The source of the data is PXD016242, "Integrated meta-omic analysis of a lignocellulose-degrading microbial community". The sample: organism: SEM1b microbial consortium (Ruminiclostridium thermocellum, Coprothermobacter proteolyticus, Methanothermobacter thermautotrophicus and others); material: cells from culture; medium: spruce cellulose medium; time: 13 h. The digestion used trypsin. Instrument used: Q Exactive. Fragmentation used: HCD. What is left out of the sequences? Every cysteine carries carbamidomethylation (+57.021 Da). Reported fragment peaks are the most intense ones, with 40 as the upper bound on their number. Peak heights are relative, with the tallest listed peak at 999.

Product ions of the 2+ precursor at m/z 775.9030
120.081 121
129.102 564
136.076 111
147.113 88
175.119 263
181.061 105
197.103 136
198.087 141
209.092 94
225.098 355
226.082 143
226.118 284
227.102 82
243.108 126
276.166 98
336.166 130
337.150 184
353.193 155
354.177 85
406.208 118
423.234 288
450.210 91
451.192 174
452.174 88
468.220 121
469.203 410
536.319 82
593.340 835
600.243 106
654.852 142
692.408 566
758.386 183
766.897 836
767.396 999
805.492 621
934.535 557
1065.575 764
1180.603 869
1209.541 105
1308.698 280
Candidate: QNKDMELVGIFTR 99%
Modifications: none | Monoisotopic mass: 1549.7923 Da | Precursor mass error: -0.5 ppm | Backbone bonds with an ion: 11 of 12 | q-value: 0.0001 | Protein: Meso-diaminopimelate D-dehydrogenase (ddh, A3DDX7) | Residues: 29-41 | Species: Acetivibrio thermocellus | Observed mass: 1549.791 Da | Stretches of unproven order: Q1-N2
Identified fragments: {"p-NH3++": 767.396, "y10": 1180.603, "p-H2O++": 766.897, "y5": 593.340, "y9": 1065.575, "y7": 805.492, "y6": 692.408, "y8": 934.535, "b4-NH3": 469.203, "b2-H2O": 225.098, "y3": 423.234, "y11": 1308.698, "y1": 175.119, "b3-H2O": 353.193, "b2-NH3": 226.082, "y11++": 654.852, "b2": 243.108, "b4-H2O": 468.220, "F immonium": 120.081, "y3-NH3": 406.208, "b5-NH3": 600.243, "y2": 276.166, "b3-NH3": 354.177, "y4": 536.319}